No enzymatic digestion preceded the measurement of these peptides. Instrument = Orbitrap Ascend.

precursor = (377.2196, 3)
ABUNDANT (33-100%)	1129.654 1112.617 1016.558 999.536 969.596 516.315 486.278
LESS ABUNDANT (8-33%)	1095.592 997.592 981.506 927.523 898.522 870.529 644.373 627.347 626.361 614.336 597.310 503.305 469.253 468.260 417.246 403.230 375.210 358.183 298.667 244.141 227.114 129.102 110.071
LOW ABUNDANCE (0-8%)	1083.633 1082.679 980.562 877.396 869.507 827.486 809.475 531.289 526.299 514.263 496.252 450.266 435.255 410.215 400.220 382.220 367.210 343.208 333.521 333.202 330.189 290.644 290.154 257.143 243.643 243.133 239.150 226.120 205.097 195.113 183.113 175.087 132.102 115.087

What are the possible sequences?
1. SRNKQVREL (prob. 99%)

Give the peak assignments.
y1: 132.102
b2-NH3: 227.114
y2-H2O: 243.133
b4²⁺: 243.643
b2: 244.141
b5-H2O²⁺: 298.667
a3: 330.189
b3: 358.183
y3-NH3: 400.220
y3: 417.246
b7²⁺: 435.255
b4-NH3: 469.253
b4: 486.278
y4: 516.315
b5-NH3: 597.310
b5: 614.336
y5-H2O: 626.361
y5-NH3: 627.347
y5: 644.373
b7: 869.507

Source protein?
Activating signal cointegrator 1 complex subunit 3 (ASCC3, Q8N3C0), residues 766 to 774.

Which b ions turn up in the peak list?
b2, b3, b4, b5 and b7.